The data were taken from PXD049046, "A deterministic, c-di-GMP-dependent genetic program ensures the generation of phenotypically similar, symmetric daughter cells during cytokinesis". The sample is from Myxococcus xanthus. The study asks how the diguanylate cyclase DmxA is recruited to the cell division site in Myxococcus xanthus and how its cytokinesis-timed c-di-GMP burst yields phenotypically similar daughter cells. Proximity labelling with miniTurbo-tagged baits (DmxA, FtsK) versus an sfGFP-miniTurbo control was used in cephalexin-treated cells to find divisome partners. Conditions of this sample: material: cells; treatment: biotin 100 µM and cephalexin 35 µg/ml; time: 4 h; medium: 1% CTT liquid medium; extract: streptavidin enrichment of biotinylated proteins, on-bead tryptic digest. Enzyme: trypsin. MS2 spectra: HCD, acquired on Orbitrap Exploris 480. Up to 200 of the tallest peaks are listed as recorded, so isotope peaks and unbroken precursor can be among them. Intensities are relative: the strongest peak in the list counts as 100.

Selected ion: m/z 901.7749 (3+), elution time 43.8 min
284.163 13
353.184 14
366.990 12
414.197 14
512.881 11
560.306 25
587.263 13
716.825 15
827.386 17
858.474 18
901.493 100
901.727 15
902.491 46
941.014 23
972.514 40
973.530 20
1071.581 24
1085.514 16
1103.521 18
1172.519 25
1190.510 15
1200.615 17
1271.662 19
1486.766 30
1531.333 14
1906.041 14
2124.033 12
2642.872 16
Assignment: QGLAQDDVFESIEAEVNAQVDQAVK
Confidence in the match: fairly high, 90%
Calculated monoisotopic mass: 2702.3035 Da
Bond coverage: 9 of 24
Order taken from the database: Q1-V8, F9-E10, I12-E13, A18-V20, D21-K25
Assigned peaks:
353.184,b4-NH3
414.197,AEVN internal
560.306,y5
827.386,b8
858.474,y8
972.514,y9
1071.581,y10
1085.514,b10-H2O
1103.521,b10
1172.519,b11-H2O
1190.510,b11
1200.615,y11
1271.662,y12